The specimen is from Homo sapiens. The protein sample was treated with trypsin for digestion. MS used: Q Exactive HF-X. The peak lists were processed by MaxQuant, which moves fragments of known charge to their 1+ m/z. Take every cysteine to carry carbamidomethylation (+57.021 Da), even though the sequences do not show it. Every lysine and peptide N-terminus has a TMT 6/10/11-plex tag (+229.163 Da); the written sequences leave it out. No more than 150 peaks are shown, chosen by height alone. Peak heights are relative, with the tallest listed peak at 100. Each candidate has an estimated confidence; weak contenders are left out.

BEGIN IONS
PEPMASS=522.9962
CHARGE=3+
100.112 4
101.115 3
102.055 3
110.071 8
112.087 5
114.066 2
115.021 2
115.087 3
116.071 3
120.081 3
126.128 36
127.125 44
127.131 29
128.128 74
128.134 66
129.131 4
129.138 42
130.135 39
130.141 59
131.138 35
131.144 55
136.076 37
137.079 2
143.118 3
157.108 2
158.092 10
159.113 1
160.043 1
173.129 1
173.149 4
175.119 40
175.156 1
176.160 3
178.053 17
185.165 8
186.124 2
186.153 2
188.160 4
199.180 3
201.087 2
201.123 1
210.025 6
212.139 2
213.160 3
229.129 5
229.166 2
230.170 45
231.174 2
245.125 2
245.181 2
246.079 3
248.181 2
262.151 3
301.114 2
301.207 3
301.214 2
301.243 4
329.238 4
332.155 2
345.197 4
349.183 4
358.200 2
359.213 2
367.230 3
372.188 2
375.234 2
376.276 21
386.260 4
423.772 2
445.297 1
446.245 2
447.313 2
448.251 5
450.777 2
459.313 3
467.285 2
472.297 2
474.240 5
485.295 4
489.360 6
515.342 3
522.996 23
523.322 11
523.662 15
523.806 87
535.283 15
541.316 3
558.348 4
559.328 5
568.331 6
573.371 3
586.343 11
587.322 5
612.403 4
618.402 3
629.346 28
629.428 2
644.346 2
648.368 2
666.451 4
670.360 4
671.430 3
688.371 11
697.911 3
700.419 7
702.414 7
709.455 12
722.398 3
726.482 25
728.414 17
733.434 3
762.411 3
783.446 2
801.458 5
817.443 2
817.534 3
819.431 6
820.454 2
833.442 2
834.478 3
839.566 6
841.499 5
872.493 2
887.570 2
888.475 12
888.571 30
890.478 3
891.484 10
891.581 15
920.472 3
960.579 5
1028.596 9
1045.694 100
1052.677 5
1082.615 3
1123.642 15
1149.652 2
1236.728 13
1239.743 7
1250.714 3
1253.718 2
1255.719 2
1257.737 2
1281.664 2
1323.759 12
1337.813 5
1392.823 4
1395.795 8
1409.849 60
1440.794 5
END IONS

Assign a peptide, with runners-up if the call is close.
VGENVLPPKR (firm, 99%)

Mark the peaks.
175.119: y1
629.428: y3
726.482: y4
839.566: y5
1052.677: y7
329.238: b1
386.260: b2
629.346: b4
728.414: b5
841.499: b6
157.108: y1-18
158.092: y1-17
612.403: y3-17
709.455: y4-17
301.243: a1
700.419: a5
522.996: parent^3+
102.055: imm E
112.087: imm R-17
230.170: cleaved tag
126.128: tag reporter
127.125: tag reporter
127.131: tag reporter
128.128: tag reporter
128.134: tag reporter
129.131: tag reporter
129.138: tag reporter
130.135: tag reporter
130.141: tag reporter
131.138: tag reporter
131.144: tag reporter
231.174: cleaved tag 13C

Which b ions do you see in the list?
b1, b2, b4, b5 and b6.

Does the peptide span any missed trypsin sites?
1, namely after K9.

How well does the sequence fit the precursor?
Referenced to the computed m/z of 522.9959, the error is +0.6 ppm.

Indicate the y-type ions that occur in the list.
y1, y3, y4, y5 and y7.